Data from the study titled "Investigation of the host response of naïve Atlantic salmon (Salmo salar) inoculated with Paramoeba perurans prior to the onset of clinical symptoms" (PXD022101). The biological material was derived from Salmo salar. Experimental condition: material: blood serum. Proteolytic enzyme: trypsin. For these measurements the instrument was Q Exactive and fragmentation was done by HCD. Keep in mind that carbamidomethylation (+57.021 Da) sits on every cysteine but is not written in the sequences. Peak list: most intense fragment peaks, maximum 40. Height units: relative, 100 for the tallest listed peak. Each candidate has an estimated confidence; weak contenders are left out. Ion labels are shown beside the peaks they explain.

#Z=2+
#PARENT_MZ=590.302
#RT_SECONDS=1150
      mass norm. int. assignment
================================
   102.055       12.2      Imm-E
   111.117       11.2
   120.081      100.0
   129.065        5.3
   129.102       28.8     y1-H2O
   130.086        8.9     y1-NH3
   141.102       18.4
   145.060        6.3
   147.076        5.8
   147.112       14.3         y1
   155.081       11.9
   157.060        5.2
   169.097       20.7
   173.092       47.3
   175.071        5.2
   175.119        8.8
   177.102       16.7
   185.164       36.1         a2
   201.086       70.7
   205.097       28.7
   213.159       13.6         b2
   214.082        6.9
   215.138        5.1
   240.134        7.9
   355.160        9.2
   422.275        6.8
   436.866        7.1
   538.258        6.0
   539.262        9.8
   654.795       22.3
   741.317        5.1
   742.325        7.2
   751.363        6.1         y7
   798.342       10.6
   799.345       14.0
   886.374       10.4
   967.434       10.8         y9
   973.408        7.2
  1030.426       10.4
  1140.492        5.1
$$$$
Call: VLTDTGSEMVK, probability 65% or something else, probability 35%